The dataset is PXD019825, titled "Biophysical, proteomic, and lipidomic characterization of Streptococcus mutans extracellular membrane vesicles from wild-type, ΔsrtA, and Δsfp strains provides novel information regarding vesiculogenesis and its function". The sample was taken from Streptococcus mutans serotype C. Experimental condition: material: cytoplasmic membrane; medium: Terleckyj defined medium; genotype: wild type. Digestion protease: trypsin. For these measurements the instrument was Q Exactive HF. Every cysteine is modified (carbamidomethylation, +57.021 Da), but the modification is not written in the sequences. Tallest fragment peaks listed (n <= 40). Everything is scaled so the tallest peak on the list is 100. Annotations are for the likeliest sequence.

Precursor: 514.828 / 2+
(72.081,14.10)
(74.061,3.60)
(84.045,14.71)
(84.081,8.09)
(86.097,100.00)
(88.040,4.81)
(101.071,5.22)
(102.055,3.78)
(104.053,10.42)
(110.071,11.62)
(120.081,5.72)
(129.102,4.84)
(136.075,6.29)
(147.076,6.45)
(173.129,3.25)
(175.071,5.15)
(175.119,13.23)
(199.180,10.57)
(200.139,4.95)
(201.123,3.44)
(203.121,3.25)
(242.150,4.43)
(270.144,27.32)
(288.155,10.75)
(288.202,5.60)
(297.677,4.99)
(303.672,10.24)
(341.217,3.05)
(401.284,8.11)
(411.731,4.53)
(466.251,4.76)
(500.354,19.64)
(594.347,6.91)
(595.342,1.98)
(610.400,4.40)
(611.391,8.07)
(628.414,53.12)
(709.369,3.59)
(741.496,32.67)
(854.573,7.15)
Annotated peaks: 86.10 -> Imm-L/I, 628.41 -> y5, 741.50 -> y6, 270.14 -> b3-H2O, 500.35 -> y4, 84.05 -> Imm-Q-NH3, 72.08 -> Imm-V, 175.12 -> y1, 288.16 -> b3, 401.28 -> y3, 611.39 -> y5-NH3, 854.57 -> y7, 147.08 -> a2, 288.20 -> y2, 101.07 -> Imm-Q, 175.07 -> b2, 242.15 -> int. IQ, 201.12 -> int. SL, 173.13 -> int. SL-CO, 341.22 -> int. IQV
Peptide call: SSLIQVLLR
Conf.: very strong
Molecular formula: C46H85N13O13 | Explained intensity: 74% | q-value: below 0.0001 | Organism: Streptococcus mutans | Observed mass: 1027.641 Da | Order taken from the database: none